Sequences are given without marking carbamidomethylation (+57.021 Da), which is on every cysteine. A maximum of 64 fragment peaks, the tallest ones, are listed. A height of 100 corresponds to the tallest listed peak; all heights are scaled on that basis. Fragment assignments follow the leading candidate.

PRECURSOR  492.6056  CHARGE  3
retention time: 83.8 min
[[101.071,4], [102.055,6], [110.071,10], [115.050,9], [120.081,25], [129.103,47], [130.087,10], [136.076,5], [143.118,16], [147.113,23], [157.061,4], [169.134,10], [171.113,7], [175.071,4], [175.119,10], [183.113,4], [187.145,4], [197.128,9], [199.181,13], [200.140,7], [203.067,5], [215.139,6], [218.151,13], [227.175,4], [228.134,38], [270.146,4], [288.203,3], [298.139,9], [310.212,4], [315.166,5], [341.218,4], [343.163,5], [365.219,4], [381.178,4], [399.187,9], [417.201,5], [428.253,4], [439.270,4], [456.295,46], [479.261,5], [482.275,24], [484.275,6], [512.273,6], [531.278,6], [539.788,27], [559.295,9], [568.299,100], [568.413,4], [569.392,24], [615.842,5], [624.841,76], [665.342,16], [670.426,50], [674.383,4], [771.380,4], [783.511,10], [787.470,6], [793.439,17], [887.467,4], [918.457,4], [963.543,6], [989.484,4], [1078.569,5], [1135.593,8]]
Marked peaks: 115.050 b2, 120.081 immonium F, 129.103 y1-H2O, 130.087 y1-NH3, 143.118 internal GL-CO, 147.113 y1, 171.113 internal GL, 183.113 y3++, 199.181 internal LL-CO, 200.140 a3, 218.151 y2, 227.175 internal LL, 228.134 b3, 341.218 b4, 343.163 internal LGDG, 365.219 y3, 479.261 y4, 482.275 y8++, 531.278 y9-NH3++, 539.788 y9++, 559.295 y10-H2O++, 568.299 y10++, 615.842 y11-H2O++, 624.841 y11++, 665.342 y5, 793.439 y6, 963.543 y8, 1078.569 y9, 1135.593 y10
First choice: GGLLGDGIKWNFAK (99%)
Modified residues: none; Monoisotopic mass: 1474.7932 Da; Precursor mass error: +1.2 ppm; Explained intensity: 64%; Precursor neutral mass: 1474.795 Da; Order not shown by the fragments: G7-I8

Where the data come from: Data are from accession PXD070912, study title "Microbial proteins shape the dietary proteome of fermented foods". Sample conditions: material: tempeh; extract: SDS lysate, S-Trap tryptic peptides. Enzyme: trypsin. The peptide ions were fragmented by HCD; the mass spectrometer was Orbitrap Exploris 480.